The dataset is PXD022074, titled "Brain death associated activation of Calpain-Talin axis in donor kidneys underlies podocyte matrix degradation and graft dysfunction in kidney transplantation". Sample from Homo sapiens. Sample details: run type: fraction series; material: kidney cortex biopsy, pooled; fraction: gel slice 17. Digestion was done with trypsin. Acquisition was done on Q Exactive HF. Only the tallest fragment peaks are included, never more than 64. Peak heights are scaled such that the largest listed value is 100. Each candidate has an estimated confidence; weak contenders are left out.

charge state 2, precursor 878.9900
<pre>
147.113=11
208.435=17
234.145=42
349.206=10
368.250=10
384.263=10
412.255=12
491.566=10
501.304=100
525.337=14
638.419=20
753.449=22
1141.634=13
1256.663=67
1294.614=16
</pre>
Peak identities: 147.11 = y1, 234.15 = y2, 501.30 = y5, 412.26 = b4, 525.34 = b5, 638.42 = b6, 753.45 = b7, 1141.63 = b11, 1256.66 = b12, 384.26 = a4
Rank 1: [+26.0157]-KGSLLIDSSTIDPAVSK (prob. 75%); something unlisted (prob. 25%)
Observed mass: 1755.965 Da